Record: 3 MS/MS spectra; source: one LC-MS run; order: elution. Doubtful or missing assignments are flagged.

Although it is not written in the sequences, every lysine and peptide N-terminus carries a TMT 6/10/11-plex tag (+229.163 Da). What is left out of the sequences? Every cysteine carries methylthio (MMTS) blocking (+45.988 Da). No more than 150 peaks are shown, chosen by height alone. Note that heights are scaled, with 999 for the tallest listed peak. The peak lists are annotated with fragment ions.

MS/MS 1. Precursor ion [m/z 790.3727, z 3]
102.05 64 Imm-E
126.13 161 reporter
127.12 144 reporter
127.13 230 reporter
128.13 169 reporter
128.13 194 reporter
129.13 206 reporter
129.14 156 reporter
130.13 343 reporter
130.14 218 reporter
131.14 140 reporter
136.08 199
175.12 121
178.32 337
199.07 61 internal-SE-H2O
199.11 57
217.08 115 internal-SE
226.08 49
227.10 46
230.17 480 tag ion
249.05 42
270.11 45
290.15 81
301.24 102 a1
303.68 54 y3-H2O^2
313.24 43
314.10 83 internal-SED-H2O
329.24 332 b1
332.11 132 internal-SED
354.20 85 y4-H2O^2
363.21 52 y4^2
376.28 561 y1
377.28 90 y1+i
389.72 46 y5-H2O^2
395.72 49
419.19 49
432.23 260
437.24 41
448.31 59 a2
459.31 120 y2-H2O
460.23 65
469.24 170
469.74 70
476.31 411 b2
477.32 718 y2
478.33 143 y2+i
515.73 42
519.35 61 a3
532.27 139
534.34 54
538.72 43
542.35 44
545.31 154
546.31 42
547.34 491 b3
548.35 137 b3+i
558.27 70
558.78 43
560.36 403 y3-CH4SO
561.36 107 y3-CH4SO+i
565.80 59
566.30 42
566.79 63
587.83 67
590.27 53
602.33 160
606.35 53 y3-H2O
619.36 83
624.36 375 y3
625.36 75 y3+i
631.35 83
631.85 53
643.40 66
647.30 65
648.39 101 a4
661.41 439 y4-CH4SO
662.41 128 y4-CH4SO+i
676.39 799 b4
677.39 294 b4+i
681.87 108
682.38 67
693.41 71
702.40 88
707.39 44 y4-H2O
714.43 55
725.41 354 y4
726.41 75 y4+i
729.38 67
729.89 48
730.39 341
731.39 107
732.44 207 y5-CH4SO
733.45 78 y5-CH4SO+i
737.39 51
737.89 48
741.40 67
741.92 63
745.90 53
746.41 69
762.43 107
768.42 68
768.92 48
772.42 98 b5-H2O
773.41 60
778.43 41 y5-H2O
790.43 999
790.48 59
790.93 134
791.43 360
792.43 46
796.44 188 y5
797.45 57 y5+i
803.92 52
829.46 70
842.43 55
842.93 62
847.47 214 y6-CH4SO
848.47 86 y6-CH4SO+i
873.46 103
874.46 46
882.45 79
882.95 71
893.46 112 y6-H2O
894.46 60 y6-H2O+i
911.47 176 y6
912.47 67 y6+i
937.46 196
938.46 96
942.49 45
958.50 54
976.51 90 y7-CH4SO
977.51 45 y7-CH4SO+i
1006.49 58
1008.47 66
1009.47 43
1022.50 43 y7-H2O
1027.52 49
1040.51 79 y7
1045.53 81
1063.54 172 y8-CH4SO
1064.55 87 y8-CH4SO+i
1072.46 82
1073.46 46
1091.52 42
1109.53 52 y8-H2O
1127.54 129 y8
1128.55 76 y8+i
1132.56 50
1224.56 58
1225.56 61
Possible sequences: {"VFAENMCGLSEDATM[+15.9949]TK selected as M+2": 0.95}
Chemical formula: C93[13C]8H165N21[15N]2O33S4
Explained intensity: 60%
Bonds covered: 12 of 16
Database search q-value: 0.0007
Taxon: Mus musculus

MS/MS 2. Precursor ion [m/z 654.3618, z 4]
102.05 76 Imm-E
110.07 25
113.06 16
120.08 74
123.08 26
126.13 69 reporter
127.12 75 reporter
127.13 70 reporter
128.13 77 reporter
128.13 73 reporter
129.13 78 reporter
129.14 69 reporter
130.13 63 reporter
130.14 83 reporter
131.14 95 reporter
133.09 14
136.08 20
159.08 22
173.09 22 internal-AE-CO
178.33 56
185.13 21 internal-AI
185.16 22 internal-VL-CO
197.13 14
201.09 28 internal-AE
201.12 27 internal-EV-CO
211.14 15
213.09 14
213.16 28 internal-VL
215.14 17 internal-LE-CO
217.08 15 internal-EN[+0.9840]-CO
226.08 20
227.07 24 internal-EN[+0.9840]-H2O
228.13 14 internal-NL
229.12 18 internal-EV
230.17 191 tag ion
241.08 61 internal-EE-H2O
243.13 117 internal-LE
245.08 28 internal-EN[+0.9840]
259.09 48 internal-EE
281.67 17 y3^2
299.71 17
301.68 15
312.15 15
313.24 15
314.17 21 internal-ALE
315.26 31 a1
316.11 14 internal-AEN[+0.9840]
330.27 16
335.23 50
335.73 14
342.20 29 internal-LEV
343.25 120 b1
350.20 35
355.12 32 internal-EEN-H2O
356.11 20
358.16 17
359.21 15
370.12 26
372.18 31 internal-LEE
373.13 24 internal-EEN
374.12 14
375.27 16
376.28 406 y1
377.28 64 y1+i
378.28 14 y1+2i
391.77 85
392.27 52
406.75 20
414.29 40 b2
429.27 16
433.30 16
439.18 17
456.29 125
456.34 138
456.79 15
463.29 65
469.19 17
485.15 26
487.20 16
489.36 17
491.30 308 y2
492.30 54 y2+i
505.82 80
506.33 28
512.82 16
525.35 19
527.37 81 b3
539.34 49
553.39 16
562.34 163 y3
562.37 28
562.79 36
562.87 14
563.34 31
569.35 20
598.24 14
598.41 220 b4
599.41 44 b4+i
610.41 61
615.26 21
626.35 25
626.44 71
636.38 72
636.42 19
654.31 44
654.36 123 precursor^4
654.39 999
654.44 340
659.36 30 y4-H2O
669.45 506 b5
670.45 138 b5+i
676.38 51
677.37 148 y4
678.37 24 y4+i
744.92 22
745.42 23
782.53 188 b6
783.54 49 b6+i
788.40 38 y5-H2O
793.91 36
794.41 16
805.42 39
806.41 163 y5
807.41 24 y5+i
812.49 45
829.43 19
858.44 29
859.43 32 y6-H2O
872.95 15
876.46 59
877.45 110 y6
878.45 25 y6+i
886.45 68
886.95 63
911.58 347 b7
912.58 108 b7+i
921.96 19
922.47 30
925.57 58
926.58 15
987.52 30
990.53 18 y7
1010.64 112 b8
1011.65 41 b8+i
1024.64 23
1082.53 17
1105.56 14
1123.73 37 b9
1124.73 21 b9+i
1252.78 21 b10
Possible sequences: {"IAIAALEVLEEENLAEN[+0.9840]ADK": 0.90}
Chemical formula: C109[13C]8H194N24[15N]2O40
Precursor error: +1.0 ppm
Explained intensity: 58%
Bonds covered: 17 of 19
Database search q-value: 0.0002
Taxon: Mus musculus

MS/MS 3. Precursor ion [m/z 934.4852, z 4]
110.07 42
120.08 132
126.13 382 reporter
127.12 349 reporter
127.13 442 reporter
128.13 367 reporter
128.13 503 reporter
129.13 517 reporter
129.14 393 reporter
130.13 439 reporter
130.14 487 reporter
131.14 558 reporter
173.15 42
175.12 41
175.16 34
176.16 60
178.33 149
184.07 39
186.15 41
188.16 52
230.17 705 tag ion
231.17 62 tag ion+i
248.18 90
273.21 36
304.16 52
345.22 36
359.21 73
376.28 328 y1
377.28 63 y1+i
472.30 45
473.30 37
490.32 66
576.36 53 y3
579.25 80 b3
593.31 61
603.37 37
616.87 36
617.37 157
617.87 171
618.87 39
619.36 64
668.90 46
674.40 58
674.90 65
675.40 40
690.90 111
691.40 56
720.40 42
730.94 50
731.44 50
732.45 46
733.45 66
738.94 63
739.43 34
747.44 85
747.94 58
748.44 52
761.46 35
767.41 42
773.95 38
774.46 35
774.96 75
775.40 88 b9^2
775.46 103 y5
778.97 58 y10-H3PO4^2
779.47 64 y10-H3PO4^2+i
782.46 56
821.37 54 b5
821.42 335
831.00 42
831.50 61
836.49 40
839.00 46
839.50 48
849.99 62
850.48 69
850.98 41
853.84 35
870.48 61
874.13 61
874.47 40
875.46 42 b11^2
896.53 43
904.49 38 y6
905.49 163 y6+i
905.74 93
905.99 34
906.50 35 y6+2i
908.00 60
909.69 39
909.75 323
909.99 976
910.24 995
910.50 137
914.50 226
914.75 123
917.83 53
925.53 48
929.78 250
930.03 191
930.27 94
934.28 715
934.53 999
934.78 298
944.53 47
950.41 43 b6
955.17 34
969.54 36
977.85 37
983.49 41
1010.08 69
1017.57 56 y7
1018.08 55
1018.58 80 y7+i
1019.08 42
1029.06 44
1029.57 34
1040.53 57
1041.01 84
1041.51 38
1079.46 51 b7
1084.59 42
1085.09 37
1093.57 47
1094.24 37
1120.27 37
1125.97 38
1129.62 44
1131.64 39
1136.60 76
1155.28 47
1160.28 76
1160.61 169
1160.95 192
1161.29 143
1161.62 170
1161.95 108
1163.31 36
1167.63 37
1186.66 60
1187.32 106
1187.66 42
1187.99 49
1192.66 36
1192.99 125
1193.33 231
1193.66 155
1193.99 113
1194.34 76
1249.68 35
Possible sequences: {"CAELEEELKTVTNNLKS[+79.9663]LEAQAEK selected as M+2": 0.60, "CAELEEELKTVT[+79.9663]NN[+0.9840]LKSLEAQAEK selected as M+1": 0.10, "CAELEEELKTVT[+79.9663]N[+0.9840]NLKSLEAQAEK selected as M+1": 0.10, "CAELEEELKTVT[+79.9663]NNLKSLEAQAEK selected as M+2": 0.05}
Taxon: Mus musculus

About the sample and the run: The sample was obtained from Mus musculus. The sample: strain: C57BL/6J; material: quadriceps muscle; extract: TiO2 phosphopeptide enrichment (acetyl-lysine flow-through); sex: female; mixed groups: young, aged, aged + Corylin, pooled reference. Digestion of the proteins employed trypsin. Mass spectrometer: Orbitrap Fusion Lumos.